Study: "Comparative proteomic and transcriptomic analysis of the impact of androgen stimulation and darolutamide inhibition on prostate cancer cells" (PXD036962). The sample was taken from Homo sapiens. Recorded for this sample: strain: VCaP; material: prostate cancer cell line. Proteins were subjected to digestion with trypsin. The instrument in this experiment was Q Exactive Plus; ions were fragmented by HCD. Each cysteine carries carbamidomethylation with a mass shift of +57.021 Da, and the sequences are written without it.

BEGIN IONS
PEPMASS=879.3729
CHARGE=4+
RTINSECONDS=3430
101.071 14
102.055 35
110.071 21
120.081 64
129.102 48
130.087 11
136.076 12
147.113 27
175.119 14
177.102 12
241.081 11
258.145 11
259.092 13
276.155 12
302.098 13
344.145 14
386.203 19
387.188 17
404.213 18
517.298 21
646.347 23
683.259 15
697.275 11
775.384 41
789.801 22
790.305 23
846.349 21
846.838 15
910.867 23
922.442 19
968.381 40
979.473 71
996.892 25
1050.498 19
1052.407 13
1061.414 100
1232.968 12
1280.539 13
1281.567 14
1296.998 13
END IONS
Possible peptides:
1. (+42.01)-TDSEHAGHDREDGELEDGEIDDAGFEEIQEK, 99%
Mods: acetylation on the N-terminus
Calculated monoisotopic mass: 3513.4564 Da
Matched intensity: 90%
Bonds covered: 17 of 30
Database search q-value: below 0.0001
From protein: Zinc finger CCCH domain-containing protein 6 (ZC3H6, P61129)
Organism: Homo sapiens
Peak identities: 101.071 = imm(Q), 102.055 = imm(E), 110.071 = imm(H), 120.081 = imm(F), 129.102 = y1-H2O, 130.087 = y1-NH3, 147.113 = y1, 241.081 = b2-H2O, 258.145 = y2-H2O, 259.092 = b2, 276.155 = y2, 302.098 = internal-EDG, 344.145 = internal-IDD, 386.203 = y3-H2O, 387.188 = y3-NH3, 404.213 = y3, 517.298 = y4, 646.347 = y5, 683.259 = b6, 775.384 = y6, 789.801 = b14++, 790.305 = b14++ iso1, 846.349 = b15++, 910.867 = b16++, 922.442 = y7, 968.381 = b17++, 979.473 = y8, 996.892 = b18++, 1050.498 = y9, 1052.407 = b19-H2O++, 1061.414 = b19++, 1232.968 = b22++, 1296.998 = b24++